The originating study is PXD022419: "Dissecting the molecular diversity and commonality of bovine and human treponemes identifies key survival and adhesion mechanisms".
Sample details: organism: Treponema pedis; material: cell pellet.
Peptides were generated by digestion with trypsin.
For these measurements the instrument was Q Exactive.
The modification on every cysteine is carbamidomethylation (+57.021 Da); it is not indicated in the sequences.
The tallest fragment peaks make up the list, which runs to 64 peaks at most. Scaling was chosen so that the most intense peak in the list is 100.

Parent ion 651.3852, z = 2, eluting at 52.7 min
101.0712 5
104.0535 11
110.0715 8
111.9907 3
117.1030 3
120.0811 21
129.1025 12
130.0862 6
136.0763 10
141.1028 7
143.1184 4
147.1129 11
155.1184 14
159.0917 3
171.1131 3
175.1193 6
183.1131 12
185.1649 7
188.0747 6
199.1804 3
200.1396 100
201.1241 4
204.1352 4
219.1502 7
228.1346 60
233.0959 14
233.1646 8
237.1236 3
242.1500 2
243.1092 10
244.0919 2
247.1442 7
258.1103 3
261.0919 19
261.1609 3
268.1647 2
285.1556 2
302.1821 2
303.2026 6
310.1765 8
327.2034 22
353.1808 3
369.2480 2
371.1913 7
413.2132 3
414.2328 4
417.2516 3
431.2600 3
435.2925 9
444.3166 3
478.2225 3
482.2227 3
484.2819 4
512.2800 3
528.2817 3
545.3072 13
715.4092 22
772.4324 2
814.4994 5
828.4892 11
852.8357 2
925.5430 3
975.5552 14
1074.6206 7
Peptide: NIVFIGINQVGK
Estimated confidence: very strong, 99%
PTMs: none
Error: +4.2 ppm
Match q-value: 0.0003
Matched peaks:
101.0712 5 Q immonium
104.0535 11 n/a
110.0715 8 n/a
111.9907 3 n/a
117.1030 3 n/a
120.0811 21 F immonium
129.1025 12 y1-H2O
130.0862 6 y1-NH3
136.0763 10 n/a
141.1028 7 n/a
143.1184 4 internal IG-CO
147.1129 11 y1
155.1184 14 n/a
159.0917 3 n/a
171.1131 3 internal IG
175.1193 6 n/a
183.1131 12 n/a
185.1649 7 n/a
188.0747 6 n/a
199.1804 3 n/a
200.1396 100 a2
201.1241 4 n/a
204.1352 4 y2
219.1502 7 internal VF-CO
228.1346 60 b2
233.0959 14 n/a
233.1646 8 internal FI-CO
237.1236 3 n/a
242.1500 2 n/a
243.1092 10 internal NQ
244.0919 2 n/a
247.1442 7 internal VF
258.1103 3 n/a
261.0919 19 n/a
261.1609 3 internal FI
268.1647 2 n/a
285.1556 2 internal GIN
302.1821 2 n/a
303.2026 6 y3
310.1765 8 b3-NH3
327.2034 22 b3
353.1808 3 n/a
369.2480 2 n/a
371.1913 7 n/a
413.2132 3 internal GINQ
414.2328 4 y4-NH3
417.2516 3 internal VFIG
431.2600 3 y4
435.2925 9 n/a
444.3166 3 n/a
478.2225 3 n/a
482.2227 3 n/a
484.2819 4 n/a
512.2800 3 n/a
528.2817 3 y5-NH3
545.3072 13 y5
715.4092 22 y7
772.4324 2 n/a
814.4994 5 n/a
828.4892 11 y8
852.8357 2 n/a
925.5430 3 n/a
975.5552 14 y9
1074.6206 7 y10